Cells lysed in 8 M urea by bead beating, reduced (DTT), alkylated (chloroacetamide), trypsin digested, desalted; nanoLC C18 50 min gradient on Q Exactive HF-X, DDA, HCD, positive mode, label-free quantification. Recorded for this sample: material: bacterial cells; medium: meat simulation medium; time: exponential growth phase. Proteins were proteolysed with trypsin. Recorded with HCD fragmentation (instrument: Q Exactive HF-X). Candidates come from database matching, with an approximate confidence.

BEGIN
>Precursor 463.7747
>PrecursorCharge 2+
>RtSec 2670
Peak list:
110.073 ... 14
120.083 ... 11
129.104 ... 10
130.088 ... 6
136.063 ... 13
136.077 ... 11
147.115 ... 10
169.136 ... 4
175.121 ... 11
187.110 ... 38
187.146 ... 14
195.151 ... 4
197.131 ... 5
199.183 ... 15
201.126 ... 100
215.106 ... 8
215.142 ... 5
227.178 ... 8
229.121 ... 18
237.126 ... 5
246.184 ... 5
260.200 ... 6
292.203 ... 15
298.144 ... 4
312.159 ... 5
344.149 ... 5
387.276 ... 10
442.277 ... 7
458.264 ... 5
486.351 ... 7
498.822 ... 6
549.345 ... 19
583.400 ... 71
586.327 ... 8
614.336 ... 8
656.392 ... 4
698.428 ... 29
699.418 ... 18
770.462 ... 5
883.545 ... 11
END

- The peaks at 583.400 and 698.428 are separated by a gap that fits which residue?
  gap=115.028; residue=aspartate (D); residue mass=115.027

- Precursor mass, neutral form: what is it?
  Take the m/z, subtract 1.00728, multiply what remains by 2, and you get 925.535 Da.

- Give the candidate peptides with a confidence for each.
  DIDPVIVR
Est. probability: 0.95
Other contenders: none found

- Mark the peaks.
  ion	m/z
internal-PV-CO	169.136
y1	175.121
internal-PV	197.131
a2	201.126
b2	229.121
y5^2+	292.203
internal-DPV	312.159
b3	344.149
y3	387.276
y5	583.400
y6	698.428

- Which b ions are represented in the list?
  b2 and b3.